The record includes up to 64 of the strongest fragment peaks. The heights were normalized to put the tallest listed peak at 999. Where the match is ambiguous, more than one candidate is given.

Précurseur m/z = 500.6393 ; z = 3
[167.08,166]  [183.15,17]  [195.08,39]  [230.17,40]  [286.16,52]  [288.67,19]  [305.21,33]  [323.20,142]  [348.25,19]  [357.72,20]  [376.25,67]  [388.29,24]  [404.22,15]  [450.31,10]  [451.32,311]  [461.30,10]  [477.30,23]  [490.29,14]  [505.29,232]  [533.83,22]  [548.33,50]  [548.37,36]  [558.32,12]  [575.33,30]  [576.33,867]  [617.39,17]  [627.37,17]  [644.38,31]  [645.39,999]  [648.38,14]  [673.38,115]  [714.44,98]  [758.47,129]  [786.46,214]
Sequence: (tmtpro)-AEAPLPS(-h2o)PK(tmtpro) 90%
Modified residues: a TMTpro tag on the N-terminus, dehydration on S7 and a TMTpro tag on K9 | Elemental formula: C57[13C]14H116N12[15N]4O18 | Mass error: -2.9 ppm | Bond coverage: 8 of 8 | Order not shown by the fragments: none
Annotation: 167.08 = int. PS(-h2o), 305.21 = tag ion, 348.25 = a1, 357.72 = y4^2, 376.25 = b1, 451.32 = y1, 477.30 = a2, 505.29 = b2, 548.33 = a3, 548.37 = y2, 558.32 = b3-18, 576.33 = b3, 617.39 = y3, 645.39 = a4, 673.38 = b4, 714.44 = y4, 758.47 = a5, 786.46 = b5

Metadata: TMT-labelled peptides enriched for phosphopeptides (pS/pT/pY), fractionated, analysed by LC-MS with a 180 min gradient. Sample conditions: fraction: 6. Digest: trypsin. These are HCD spectra.